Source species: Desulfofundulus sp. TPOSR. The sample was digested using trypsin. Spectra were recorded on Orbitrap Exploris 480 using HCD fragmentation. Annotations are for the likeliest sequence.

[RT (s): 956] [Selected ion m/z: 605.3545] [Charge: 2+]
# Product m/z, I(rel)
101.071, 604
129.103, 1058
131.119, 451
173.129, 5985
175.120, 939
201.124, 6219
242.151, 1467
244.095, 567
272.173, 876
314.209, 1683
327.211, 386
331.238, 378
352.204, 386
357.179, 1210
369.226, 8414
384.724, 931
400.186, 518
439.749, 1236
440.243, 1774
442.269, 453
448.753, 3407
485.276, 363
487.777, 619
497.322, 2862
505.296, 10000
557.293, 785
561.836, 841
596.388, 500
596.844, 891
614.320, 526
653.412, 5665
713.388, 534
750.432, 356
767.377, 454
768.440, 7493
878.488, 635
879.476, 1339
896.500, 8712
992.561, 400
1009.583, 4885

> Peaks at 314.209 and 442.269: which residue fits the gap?
Here the gap is 128.060, a match for glutamine (Q) with its residue mass of 128.059.

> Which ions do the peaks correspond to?
y1 +R 175.12; y2 +P 272.17; y3 +P 369.23; y4 +K 497.32; y5 +V 596.39; y6 +G 653.41; y6++ 327.21; y7 +D 768.44; y7++ 384.72; y8 +Q 896.50; y8++ 448.75; y9 +I 1009.58; y9++ 505.30; y10++ +I 561.84; b2 +SI 201.12; b3 +I 314.21; b4 +Q 442.27; b5 +D 557.29; b6 +G 614.32; b7 +V 713.39; y3-NH3 352.20; y7-H2O 750.43; y8-H2O 878.49; y8-NH3 879.48; y8-H2O++ 439.75; y8-NH3++ 440.24; y9-NH3 992.56; a2 173.13; prec-NH3++ 596.84; internal-IQ 242.15; internal-QD 244.10; internal-IQD 357.18; internal-QDGV 400.19; immonium Q 101.07

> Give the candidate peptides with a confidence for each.
1. SIIQDGVKPPR, 0.99

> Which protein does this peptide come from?
sulfate adenylyltransferase (sat, A0A6N7IR22, Desulfofundulus thermobenzoicus), residues 366 to 376; number of other genes with the same peptide: 1.